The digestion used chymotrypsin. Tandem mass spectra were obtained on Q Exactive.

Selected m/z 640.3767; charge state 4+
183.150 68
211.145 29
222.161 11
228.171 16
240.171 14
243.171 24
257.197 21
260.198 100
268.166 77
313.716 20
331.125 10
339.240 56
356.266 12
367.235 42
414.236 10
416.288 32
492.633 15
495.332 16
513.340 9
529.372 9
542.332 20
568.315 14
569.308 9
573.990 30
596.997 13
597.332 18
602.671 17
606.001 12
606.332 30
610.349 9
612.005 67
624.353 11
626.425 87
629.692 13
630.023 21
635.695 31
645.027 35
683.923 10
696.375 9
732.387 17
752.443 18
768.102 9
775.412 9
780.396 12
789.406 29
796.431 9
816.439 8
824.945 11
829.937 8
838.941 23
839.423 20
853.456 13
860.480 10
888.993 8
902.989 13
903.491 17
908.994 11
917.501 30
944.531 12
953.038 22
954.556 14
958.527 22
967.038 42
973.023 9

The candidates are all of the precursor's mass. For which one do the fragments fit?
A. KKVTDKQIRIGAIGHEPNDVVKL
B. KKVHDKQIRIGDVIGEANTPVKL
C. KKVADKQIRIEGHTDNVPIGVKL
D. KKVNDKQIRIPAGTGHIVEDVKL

C, which is KKVADKQIRIEGHTDNVPIGVKL.

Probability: 99%
Peaks accounted for:
- int(PI-CO), 183.150
- int(PI), 211.145
- int(KV), 228.171
- b2-NH3, 240.171
- y2-NH3, 243.171
- b2, 257.197
- y2, 260.198
- int(PIG), 268.166
- y6^2+, 313.716
- int(TDN), 331.125
- b3-NH3, 339.240
- b3, 356.266
- int(VPIG), 367.235
- int(KVAD), 414.236
- y4, 416.288
- int(PIGVK), 495.332
- y5, 529.372
- b5, 542.332
- b15^3+, 573.990
- b16^3+, 612.005
- y6, 626.425
- b17^3+, 645.027
- b13^2+, 752.443
- y21^3+, 768.102
- b15^2+, 860.480
- b16-NH3^2+, 908.994
- b16^2+, 917.501
- y9, 954.556
- b17-NH3^2+, 958.527
- b17^2+, 967.038